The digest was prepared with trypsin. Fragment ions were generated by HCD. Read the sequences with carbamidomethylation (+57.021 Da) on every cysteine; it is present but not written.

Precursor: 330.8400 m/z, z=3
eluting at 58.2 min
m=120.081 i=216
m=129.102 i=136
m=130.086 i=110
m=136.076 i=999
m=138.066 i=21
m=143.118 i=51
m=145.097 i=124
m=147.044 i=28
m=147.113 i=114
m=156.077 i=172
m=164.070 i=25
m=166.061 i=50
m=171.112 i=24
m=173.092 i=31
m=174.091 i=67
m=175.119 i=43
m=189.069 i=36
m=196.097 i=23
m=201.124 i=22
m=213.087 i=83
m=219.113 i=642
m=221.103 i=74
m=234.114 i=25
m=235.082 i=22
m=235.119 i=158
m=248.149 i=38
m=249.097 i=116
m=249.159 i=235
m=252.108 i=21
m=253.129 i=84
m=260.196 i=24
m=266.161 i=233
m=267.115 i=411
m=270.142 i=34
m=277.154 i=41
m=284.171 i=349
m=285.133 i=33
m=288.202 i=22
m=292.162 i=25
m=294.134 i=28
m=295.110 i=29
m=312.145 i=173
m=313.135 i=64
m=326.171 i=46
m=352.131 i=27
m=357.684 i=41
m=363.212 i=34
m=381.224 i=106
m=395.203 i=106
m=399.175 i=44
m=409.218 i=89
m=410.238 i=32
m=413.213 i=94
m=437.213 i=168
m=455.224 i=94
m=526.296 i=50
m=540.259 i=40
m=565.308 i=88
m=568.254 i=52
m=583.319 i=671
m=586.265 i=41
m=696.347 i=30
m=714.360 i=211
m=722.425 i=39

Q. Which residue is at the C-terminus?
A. K (lysine).

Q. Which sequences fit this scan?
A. LYMGLEHK, probability 0.99

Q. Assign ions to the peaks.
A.
ion	m/z
immonium Y	136.076
y5	583.319
internal YM-CO	267.115
y2	284.171
a2	249.159
y2-H2O	266.161
y6	714.360
internal GLEH	437.213
y1-H2O	129.102
y1	147.113
y1-NH3	130.086
y3-H2O	395.203
y3	413.213
y5-H2O	565.308
internal GL-CO	143.118
y4	526.296
b2	277.154
y6 2+	357.684
internal MG	189.069
y6-H2O	696.347
internal YM	295.110
internal YMG	352.131
y5 2+	292.162
internal GL	171.112